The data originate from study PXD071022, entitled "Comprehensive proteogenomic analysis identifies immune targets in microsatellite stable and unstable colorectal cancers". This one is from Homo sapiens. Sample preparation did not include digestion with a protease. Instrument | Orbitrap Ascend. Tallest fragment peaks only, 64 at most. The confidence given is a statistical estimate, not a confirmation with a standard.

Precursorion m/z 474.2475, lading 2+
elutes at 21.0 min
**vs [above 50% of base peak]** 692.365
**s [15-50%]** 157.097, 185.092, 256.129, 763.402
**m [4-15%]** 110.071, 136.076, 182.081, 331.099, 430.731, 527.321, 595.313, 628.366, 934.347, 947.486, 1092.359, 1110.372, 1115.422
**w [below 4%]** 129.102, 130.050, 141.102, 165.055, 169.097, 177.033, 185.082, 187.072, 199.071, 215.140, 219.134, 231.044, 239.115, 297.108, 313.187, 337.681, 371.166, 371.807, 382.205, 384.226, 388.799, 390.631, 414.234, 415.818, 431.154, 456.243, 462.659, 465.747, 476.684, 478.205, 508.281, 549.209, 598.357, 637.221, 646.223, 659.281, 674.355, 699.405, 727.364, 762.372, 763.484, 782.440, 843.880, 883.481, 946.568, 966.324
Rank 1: SPAPSKTLM(ox) (0.99)
Molecular formula: C40H70N10O14S; Error: +1.1 ppm; Backbone bonds with an ion: 6 of 8; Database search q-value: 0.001; Source protein: Nuclear factor NF-kappa-B p105 subunit (NFKB1, P19838); Position in protein: 851-859; Species: Homo sapiens; Observed mass: 946.480 Da
Labelled peaks:
141.102	internal-PA-CO
157.097	a2
169.097	internal-PA
185.092	b2
215.140	y2-CH4SO
256.129	b3
313.187	internal-PSK
337.681	y6-H2O^2
382.205	y7^2
384.226	internal-APSK
414.234	internal-PSKT
430.731	y8^2
508.281	y4
527.321	internal-PSKTL
595.313	y5
628.366	y6-CH4SO
674.355	y6-H2O
692.365	y6
699.405	y7-CH4SO
763.402	y7
782.440	b8
947.486	parent